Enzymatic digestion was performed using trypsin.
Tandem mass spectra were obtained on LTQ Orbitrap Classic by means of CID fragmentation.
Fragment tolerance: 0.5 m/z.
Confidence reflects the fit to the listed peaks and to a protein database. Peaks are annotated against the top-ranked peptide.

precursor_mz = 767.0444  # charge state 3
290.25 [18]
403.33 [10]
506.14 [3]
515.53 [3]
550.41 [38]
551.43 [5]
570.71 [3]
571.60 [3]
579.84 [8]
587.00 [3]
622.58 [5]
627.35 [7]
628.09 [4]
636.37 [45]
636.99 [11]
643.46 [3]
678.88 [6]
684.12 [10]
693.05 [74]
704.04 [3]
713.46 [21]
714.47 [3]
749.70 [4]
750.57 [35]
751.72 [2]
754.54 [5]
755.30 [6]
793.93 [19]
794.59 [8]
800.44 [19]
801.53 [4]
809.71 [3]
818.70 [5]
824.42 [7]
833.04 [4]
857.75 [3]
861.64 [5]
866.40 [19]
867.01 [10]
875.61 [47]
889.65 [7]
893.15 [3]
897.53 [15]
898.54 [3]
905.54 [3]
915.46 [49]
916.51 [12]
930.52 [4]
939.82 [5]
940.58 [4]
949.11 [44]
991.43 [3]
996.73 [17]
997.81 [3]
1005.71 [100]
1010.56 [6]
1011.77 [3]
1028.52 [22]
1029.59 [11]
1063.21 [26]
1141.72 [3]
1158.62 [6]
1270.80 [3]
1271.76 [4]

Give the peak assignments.
mz,ion
290.25,y2 +DR
403.33,y3 +L
550.41,y4 +F
713.46,y5 +Y
800.44,y6 +S
915.46,y7 +D
1028.52,y8 +I
1141.72,y9 +L
1270.80,y10 +E
930.52,b8
515.53,b9²⁺ +V
1158.62,b10 +E
579.84,b10²⁺
1271.76,b11 +L
693.05,b12²⁺ +I
750.57,b13²⁺ +D
793.93,b14²⁺ +S
875.61,b15²⁺ +Y
949.11,b16²⁺ +F
1005.71,b17²⁺ +L
1063.21,b18²⁺ +D
897.53,y7-H2O
1010.56,y8-H2O
684.12,b12-H2O²⁺
866.40,b15-H2O²⁺
996.73,b17-H2O²⁺
551.43,y4 isotope
714.47,y5 isotope
801.53,y6 isotope
916.51,y7 isotope

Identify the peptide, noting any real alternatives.
#1 SNQDRTDLVELIDSYFLDR | confident

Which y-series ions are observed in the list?
y2, y3, y4, y5, y6, y7, y8, y9 and y10.

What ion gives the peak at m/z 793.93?
m/z 793.93 is b14²⁺: the first 14 residues (SNQDRTDLVELIDS), charge 2+.

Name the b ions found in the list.
b8, b9, b10, b11, b12, b13, b14, b15, b16, b17 and b18.